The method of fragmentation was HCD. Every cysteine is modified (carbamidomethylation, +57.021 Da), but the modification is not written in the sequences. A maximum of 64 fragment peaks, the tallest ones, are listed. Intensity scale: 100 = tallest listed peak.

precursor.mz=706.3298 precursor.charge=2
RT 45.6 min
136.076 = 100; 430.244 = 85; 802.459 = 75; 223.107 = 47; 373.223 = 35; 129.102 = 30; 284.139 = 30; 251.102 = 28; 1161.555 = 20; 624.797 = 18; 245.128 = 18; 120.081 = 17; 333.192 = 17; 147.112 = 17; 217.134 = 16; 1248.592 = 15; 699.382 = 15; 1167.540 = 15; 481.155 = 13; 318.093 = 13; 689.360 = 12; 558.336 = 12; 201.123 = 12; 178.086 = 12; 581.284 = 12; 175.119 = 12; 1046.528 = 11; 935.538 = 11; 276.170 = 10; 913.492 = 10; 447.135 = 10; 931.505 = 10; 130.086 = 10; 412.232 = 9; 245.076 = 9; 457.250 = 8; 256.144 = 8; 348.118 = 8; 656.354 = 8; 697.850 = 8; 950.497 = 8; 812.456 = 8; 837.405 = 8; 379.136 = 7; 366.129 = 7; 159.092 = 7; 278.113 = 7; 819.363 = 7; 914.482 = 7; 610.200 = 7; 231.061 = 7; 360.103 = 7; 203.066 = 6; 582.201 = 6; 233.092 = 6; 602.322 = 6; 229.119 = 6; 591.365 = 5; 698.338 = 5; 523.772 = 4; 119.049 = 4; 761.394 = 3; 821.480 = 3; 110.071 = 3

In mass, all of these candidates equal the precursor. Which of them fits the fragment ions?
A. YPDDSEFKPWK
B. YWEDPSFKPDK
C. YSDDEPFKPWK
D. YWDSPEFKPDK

The answer is YSDDEPFKPWK, option C. Matched fragment ions of the b and y series: 6 for A, 3 for B, 16 for C and 3 for D.

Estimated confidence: very strong, 99%
Ions assigned: 120.081: imm. F, 129.102: y1-H2O, 130.086: y1-NH3, 136.076: imm. Y, 147.112: y1, 159.092: imm. W, 203.066: SD internal, 217.134: PF-CO internal, 223.107: a2, 231.061: DD internal, 233.092: b2-H2O, 245.076: DE internal, 245.128: PF internal, 251.102: b2, 256.144: PW-CO internal, 276.170: FK internal, 284.139: PW internal, 318.093: SDD internal, 333.192: y2, 348.118: b3-H2O, 360.103: DDE internal, 366.129: b3, 373.223: PFK internal, 412.232: y3-H2O, 430.244: y3, 447.135: SDDE internal, 457.250: y7-H2O^2, 481.155: b4, 523.772: y8^2, 558.336: y4, 581.284: y9^2, 582.201: a5, 610.200: b5, 624.797: y10^2, 656.354: PFKPW internal, 802.459: y6, 913.492: y7-H2O, 914.482: y7-NH3, 931.505: y7, 1046.528: y8, 1161.555: y9, 1248.592: y10